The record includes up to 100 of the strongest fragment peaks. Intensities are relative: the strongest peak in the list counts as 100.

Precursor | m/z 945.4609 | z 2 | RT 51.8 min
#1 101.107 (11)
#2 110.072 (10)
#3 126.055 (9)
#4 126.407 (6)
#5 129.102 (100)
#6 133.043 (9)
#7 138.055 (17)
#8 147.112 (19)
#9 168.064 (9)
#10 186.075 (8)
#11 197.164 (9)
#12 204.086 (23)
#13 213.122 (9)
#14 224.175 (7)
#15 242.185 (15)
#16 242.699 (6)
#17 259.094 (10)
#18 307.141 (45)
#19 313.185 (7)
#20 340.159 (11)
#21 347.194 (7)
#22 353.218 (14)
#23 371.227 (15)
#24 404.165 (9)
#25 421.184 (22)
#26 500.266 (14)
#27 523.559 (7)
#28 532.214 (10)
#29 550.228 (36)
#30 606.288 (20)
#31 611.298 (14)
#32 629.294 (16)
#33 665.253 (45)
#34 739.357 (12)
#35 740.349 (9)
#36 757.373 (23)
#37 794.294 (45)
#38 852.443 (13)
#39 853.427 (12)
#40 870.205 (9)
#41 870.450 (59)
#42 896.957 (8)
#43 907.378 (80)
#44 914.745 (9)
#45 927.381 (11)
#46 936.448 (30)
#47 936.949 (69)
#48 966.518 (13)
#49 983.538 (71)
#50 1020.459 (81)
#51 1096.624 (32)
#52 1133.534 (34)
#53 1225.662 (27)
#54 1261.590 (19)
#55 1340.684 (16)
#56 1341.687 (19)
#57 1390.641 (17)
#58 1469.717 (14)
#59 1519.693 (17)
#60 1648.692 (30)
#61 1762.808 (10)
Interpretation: KLEEEQIILEDQ[Deamidated]NC[Carbamidomethyl]K (confidence 0.98)
Molecular formula: C79H132N20O31S
Theoretical neutral mass: 1888.9088 Da
Precursor error: -0.8 ppm
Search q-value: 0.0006
Protein: Myosin-9 (MYH9, P35579)
Location: 975-989
Species: Homo sapiens
Precursor neutral mass: 1888.907 Da
Residues whose order the peaks leave open: K1-L2
Assignments:
mz,ion
129.102,y(1)-H2O
1020.459,y(8)
907.378,y(7)
983.538,b(8)
936.949,precursor-NH3++
870.450,b(7)
794.294,y(6)
307.141,y(2)
665.253,y(5)
550.228,y(4)
1133.534,y(9)
1096.624,b(9)
936.448,precursor-H2O++
1225.662,b(10)
757.373,b(6)
421.184,y(3)
1341.687,b(11) M+1
1261.590,y(10)
147.112,y(1)
1390.641,y(11)
1519.693,y(12)
1340.684,b(11)
242.185,b(2)
371.227,b(3)
500.266,b(4)
353.218,b(3)-H2O
611.298,b(5)-H2O
1469.717,b(12)
852.443,b(7)-H2O
966.518,b(8)-NH3
853.427,b(7)-NH3
739.357,b(6)-H2O
101.107,a(1)
532.214,y(4)-H2O
740.349,b(6)-NH3
133.043,imm C(cam)
404.165,y(3)-NH3
224.175,b(2)-H2O

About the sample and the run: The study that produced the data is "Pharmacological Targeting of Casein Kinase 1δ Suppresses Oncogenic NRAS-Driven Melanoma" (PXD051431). The material is from Homo sapiens. The study asks how oncogenic NRAS Q61 mutants are stabilised in melanoma and identifies CK1δ and the deubiquitinase USP46 as regulators. Tandem affinity purification coupled to mass spectrometry was used to find interactors of FLAG-S-tagged NRAS Q61R and USP46, compared with an empty vector control, in melanoma cells. Sample details: material: cells; treatment: bait: FLAG-S-USP46; extract: tandem affinity purification (anti-FLAG then S-protein). Proteolysis: trypsin. Tandem mass spectra were obtained on Q Exactive by means of HCD fragmentation.